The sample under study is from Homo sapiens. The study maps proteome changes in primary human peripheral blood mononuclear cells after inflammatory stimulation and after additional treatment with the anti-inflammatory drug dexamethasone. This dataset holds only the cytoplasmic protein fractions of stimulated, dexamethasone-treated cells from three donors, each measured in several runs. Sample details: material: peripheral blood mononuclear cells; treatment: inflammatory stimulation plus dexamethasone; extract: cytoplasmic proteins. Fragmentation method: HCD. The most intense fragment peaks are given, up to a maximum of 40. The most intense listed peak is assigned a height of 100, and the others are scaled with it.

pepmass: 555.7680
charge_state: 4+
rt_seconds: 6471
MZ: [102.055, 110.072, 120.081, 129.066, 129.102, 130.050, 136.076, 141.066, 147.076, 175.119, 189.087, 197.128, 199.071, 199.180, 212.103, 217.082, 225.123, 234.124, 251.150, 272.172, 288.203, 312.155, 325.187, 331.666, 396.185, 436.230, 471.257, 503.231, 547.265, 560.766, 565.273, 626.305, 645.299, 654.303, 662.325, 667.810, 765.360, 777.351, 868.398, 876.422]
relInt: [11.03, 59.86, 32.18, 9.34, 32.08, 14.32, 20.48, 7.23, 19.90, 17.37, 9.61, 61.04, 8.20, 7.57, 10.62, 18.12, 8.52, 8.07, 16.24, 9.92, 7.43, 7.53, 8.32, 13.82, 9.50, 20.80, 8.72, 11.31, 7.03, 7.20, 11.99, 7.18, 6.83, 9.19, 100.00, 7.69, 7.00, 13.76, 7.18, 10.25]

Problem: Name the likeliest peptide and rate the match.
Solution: (pyro)-QLSELHC(cam)DKLHVDPENFR (confidence 0.99)

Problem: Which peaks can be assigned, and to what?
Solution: imm(E) 102.06 | imm(H) 110.07 | imm(F) 120.08 | y1 175.12 | internal-SE-CO 189.09 | a2 197.13 | internal-SE-H2O 199.07 | internal-SE 217.08 | b2 225.12 | internal-LH 251.15 | b3 312.16 | y5++ 331.67 | y3 436.23 | y4-H2O 547.27 | y4 565.27 | y5-NH3 645.30 | y5 662.33 | y12++ 765.36 | y6 777.35 | y7 876.42